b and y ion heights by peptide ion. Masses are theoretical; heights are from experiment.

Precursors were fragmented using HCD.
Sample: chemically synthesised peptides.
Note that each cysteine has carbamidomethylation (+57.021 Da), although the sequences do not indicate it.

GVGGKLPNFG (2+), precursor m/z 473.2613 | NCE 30
157.0972 (45) = b_2+
214.1186 (4) = b_3+
223.1077 (25) = y_2+
271.1401 (2) = b_4+
305.1896 (1) = b_7++
337.1506 (3) = y_3+
362.2110 (2) = b_8++
399.2350 (4) = b_5+
434.2034 (68) = y_4+
435.7452 (2) = b_9++
512.3191 (19) = b_6+
547.2875 (9) = y_5+
609.3719 (2) = b_7+
675.3824 (2) = y_6+
723.4148 (40) = b_8+
732.4039 (6) = y_7+
789.4254 (100) = y_8+

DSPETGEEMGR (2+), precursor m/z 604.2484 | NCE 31
175.1190 (2) = y_1+
203.0663 (5) = b_2+
232.1404 (4) = y_2+
363.1809 (6) = y_3+
429.1616 (2) = b_4+
492.2235 (8) = y_4+
503.2189 (100) = y_9++
546.7349 (3) = y_10++
621.2661 (6) = y_5+
678.2875 (36) = y_6+
779.3352 (69) = y_7+
908.3778 (29) = y_8+
1005.4306 (21) = y_9+

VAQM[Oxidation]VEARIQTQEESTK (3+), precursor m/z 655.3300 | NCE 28
147.1128 (3) = y_1+
171.1128 (26) = b_2+
248.1605 (1) = y_2+
299.1714 (18) = b_3+
335.1925 (8) = y_3+
446.2068 (11) = b_4+
451.2317 (5) = b_8++
464.2351 (7) = y_4+
545.2752 (5) = b_5+
571.8030 (3) = b_10++
610.3175 (12) = y_10++
645.8361 (39) = y_11++
710.3574 (80) = y_12++
721.3363 (5) = y_6+
745.3549 (1) = b_7+
750.8774 (3) = b_13++
759.8915 (89) = y_13++
815.3987 (3) = b_14++
822.3840 (11) = y_7+
833.4092 (100) = y_14++
897.4385 (61) = y_15++
901.4560 (9) = b_8+
932.9571 (47) = y_16++
950.4425 (8) = y_8+
1063.5266 (1) = y_9+